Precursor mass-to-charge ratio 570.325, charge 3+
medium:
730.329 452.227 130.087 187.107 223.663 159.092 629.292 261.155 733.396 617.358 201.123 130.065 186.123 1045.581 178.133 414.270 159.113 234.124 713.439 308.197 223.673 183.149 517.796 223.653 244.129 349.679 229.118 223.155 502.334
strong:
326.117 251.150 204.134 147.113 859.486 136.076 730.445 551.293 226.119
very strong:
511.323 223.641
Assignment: LHNSVLSVELDKLNK
Match confidence: secure
Matched intensity: 33%
Backbone bonds with an ion: 10 of 14
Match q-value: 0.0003
Precursor neutral mass: 1707.953 Da
Labelled peaks:
  130.09 y1-NH3
  147.11 y1
  223.16 a2
  244.13 y2-NH3
  251.15 b2
  261.16 y2
  452.23 b4
  502.33 y4
  551.29 b5
  617.36 y5
  730.45 y6
  733.40 b7-H2O
  859.49 y7
  1045.58 y9

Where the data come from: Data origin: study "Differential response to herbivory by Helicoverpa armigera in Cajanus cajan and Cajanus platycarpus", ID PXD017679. Sample source (organism): Cajanus cajan. Experimental condition: material: leaf. The digestion used trypsin. Spectrometer: Q Exactive HF.